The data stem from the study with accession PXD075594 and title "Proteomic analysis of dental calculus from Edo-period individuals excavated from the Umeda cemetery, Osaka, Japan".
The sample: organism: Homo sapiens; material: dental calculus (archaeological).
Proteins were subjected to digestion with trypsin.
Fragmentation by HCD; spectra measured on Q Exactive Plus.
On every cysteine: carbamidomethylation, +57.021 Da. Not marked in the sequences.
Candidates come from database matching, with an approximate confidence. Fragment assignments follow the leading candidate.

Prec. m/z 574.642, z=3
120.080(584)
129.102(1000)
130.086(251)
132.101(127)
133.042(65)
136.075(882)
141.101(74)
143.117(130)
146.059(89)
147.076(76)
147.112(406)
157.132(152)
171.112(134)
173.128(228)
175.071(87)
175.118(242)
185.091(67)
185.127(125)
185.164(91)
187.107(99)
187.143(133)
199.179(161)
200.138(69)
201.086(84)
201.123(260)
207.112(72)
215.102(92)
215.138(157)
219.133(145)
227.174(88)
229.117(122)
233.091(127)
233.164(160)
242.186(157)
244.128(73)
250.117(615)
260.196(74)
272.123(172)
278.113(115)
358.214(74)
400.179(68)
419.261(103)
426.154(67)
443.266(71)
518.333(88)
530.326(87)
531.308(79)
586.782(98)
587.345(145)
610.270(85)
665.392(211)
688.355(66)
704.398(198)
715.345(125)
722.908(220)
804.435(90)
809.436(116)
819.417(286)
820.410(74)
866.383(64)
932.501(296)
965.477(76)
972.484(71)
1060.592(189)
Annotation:
147.112  y1
419.261  y4
518.333  y5
704.398  y7
819.417  y8
932.501  y9
1060.592  y10
587.345  y11(2+)
665.392  y13(2+)
722.908  y14(2+)
804.435  y15(2+)
278.113  b2
129.102  y1-H2O
130.086  y1-NH3
715.345  b14-H2O(2+)
250.117  a2
244.128  internal VGS
272.123  internal DGV
136.075  imm(Y)
Proposed sequence: NYDGVLKIDGEVGSKK
P(correct): 0.99
Runners-up: nothing close
Theoretical neutral mass: 1720.8996 Da
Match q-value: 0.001
Stretches of unproven order: G4-V5, G10-E11, G13-K15